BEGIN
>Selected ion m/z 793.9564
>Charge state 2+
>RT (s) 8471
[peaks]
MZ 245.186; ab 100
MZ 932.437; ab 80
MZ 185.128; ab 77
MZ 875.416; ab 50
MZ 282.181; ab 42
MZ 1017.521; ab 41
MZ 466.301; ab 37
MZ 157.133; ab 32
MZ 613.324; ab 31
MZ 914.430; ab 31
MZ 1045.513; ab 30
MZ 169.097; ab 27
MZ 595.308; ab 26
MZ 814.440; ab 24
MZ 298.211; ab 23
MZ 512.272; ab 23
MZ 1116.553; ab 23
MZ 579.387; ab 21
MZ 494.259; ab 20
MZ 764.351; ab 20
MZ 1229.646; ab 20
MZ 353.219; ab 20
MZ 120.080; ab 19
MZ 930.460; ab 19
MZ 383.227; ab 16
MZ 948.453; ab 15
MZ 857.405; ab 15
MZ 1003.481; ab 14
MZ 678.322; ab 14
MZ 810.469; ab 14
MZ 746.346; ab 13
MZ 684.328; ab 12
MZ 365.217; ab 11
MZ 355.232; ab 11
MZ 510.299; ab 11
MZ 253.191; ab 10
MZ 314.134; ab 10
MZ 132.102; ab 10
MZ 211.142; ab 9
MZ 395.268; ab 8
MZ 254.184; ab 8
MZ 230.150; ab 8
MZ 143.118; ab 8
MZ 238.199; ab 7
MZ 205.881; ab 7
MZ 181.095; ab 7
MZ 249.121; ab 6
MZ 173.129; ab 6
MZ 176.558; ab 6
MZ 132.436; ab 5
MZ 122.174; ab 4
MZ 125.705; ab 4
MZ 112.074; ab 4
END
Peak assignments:
y1 +L 132.10
y2 +I 245.19
b2 +AL 185.13
b3 +L 298.21
b4 +P 395.27
b5 +A 466.30
b6 +I 579.39
b12 1229.65
a2 157.13
LPA internal 282.18
PAIT internal 383.23
PAITE internal 512.27
imm F 120.08
Candidate: ALLPAITETFDGIIL [high]
PTMs: none
Formula: C75H123N15O22
Calculated monoisotopic mass: 1585.8967 Da
Precursor error: +1.0 ppm
Share of listed intensity explained: 39%
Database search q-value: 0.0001
Measured neutral mass: 1585.898 Da
Peptide ends: one end was not made by the enzyme
Residues whose order the peaks leave open: A1-L2, T7-G12

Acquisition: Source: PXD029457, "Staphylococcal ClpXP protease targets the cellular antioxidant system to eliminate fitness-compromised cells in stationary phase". Species: Staphylococcus aureus. The study asks how Staphylococcus aureus maintains population fitness in stationary phase after growth with excess glucose, proposing that acetate-induced protein damage triggers ClpXP-dependent cell death by degrading antioxidant capacity. Proteomes of a clpP mutant and wild type were compared in stationary phase, with three biological replicates per group. Proteins were cut into peptides with trypsin. Acquisition instrument: Orbitrap Fusion Lumos.